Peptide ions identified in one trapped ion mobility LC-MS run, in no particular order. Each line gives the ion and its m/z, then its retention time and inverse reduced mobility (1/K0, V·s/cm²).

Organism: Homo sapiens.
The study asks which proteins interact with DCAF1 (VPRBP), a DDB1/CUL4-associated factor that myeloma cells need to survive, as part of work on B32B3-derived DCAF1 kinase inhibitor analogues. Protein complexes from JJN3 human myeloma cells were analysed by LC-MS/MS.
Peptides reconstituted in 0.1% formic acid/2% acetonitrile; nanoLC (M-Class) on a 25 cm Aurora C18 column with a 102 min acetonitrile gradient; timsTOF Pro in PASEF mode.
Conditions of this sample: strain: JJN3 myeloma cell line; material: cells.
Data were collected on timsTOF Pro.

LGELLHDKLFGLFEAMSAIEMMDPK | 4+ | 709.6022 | 116.6 min | 0.975
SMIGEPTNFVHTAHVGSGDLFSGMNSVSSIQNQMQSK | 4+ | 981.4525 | 95.8 min | 0.959
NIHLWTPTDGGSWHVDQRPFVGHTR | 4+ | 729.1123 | 79.5 min | 0.940
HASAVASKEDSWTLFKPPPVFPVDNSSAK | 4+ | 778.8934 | 89.5 min | 0.934
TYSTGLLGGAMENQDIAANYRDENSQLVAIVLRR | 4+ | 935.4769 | 101.6 min | 1.122
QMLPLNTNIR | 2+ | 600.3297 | 69.8 min | 0.912
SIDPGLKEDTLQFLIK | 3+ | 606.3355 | 93.7 min | 0.828
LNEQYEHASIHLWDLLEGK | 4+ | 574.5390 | 96.7 min | 0.895
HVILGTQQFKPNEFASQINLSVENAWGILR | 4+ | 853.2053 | 108.1 min | 1.009
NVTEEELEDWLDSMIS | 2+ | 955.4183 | 118.9 min | 1.119
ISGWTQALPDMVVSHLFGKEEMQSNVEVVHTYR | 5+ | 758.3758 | 103.9 min | 0.973
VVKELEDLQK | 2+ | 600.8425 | 46.8 min | 0.902
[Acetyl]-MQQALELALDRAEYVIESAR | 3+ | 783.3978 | 118.9 min | 1.016
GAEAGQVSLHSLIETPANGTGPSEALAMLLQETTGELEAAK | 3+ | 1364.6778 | 116.5 min | 1.226
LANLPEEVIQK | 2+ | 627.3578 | 68.6 min | 0.915
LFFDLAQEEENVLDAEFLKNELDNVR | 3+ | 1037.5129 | 114.0 min | 1.161
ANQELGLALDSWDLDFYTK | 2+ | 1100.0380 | 109.4 min | 1.238
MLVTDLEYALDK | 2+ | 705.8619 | 97.1 min | 1.009
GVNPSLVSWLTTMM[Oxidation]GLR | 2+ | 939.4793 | 111.4 min | 1.136
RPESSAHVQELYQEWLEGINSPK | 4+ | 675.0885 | 92.2 min | 0.950
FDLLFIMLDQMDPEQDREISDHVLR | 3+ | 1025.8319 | 112.7 min | 1.109
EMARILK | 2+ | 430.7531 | 36.7 min | 0.821
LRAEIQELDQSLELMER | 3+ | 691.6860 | 95.7 min | 0.873
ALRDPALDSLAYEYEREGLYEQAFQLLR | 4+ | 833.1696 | 107.7 min | 1.047
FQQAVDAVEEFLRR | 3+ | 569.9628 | 95.6 min | 0.854
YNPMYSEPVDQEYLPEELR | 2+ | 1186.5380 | 94.7 min | 1.234
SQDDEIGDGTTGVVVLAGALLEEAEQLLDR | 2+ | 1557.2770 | 119.3 min | 1.471
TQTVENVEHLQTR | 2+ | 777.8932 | 42.9 min | 1.038
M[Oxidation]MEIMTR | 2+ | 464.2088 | 43.6 min | 0.813
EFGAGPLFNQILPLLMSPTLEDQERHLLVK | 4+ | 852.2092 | 114.7 min | 1.000
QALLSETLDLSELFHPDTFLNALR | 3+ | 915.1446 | 116.9 min | 1.042
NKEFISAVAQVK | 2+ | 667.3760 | 53.9 min | 0.952
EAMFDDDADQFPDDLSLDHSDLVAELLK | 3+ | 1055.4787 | 111.8 min | 1.073
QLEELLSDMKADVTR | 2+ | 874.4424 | 90.8 min | 1.129
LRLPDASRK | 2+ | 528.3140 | 32.2 min | 0.850
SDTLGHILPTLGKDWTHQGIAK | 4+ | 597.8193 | 84.7 min | 0.852
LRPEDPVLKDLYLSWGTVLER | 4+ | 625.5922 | 107.0 min | 0.903
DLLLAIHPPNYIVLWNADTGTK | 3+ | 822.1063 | 109.3 min | 0.965
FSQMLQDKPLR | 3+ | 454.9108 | 51.6 min | 0.782
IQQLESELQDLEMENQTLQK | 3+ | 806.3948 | 96.3 min | 1.003
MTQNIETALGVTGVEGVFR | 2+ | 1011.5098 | 100.3 min | 1.161
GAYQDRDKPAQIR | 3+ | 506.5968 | 14.0 min | 0.757
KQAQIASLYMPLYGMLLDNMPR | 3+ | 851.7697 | 112.0 min | 0.970
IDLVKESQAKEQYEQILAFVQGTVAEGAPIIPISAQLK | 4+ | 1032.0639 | 114.2 min | 1.140
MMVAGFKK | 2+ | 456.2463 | 38.6 min | 0.795
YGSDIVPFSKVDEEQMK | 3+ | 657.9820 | 74.8 min | 0.861
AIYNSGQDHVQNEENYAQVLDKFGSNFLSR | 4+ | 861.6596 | 98.3 min | 1.015
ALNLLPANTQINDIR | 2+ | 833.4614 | 88.8 min | 1.059
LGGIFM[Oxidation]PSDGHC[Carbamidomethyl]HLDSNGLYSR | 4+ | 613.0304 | 70.9 min | 0.865
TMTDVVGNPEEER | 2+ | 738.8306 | 53.5 min | 0.956
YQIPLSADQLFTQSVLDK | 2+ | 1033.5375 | 104.6 min | 1.206
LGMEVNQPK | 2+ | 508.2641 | 43.0 min | 0.823
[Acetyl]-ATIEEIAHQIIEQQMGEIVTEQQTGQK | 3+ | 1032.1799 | 116.9 min | 1.172
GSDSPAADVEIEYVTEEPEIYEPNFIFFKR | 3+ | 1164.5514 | 109.2 min | 1.090
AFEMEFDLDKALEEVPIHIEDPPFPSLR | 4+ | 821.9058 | 113.7 min | 0.989
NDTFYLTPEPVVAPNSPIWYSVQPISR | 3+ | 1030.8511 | 109.2 min | 1.026
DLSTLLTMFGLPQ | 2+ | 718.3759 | 119.3 min | 0.988
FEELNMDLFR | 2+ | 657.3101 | 96.1 min | 0.936
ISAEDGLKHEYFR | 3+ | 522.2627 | 54.9 min | 0.838
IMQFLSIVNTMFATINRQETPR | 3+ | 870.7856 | 115.8 min | 1.103
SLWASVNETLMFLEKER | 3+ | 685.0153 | 110.2 min | 0.941
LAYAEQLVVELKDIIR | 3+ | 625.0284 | 110.0 min | 0.896
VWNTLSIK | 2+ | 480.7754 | 64.6 min | 0.810